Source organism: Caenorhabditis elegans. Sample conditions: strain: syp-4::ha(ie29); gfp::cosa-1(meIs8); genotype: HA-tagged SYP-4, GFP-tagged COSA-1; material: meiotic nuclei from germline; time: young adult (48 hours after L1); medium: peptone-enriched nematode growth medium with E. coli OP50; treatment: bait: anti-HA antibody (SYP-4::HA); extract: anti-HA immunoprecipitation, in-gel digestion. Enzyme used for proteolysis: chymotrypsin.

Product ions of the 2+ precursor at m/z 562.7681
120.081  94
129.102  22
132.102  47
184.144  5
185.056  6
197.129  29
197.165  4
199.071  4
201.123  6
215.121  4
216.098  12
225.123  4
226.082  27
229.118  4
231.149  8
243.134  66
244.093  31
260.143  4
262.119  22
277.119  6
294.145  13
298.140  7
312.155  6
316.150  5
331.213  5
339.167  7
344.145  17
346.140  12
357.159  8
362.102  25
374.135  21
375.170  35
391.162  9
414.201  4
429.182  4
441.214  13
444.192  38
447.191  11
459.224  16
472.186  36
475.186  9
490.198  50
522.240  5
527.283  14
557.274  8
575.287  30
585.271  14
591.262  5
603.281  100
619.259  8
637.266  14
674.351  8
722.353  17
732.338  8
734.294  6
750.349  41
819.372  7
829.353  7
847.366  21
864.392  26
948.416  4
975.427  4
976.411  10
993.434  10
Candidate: KMDDIFNEL (confidence 99%)
Modified residues: none
Formula: C49H77N11O17S
Precursor error: -0.3 ppm
Explained intensity: 70%
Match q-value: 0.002
Source protein: Putative UDP-glucuronosyltransferase ugt-46 (ugt-46, Q10941)
Location: 123-131
Observed mass: 1123.522 Da
Residues whose order the peaks leave open: K1-M2
Identified fragments: 120.081 (imm F); 132.102 (y1); 201.123 (int(DI-CO)); 216.098 (int(NE-CO)); 226.082 (int(NE-H2O)); 229.118 (int(DI)); 243.134 (y2-H2O); 244.093 (int(NE)); 260.143 (b2); 262.119 (int(FN)); 344.145 (int(DDI)); 357.159 (b3-H2O); 362.102 (int(MDD)); 375.170 (b3); 391.162 (int(FNE)); 472.186 (b4-H2O); 475.186 (int(MDDI)); 490.198 (b4); 575.287 (a5); 585.271 (b5-H2O); 603.281 (b5); 722.353 (a6); 732.338 (b6-H2O); 750.349 (b6); 847.366 (b7-NH3); 864.392 (b7); 975.427 (b8-H2O); 976.411 (b8-NH3); 993.434 (b8)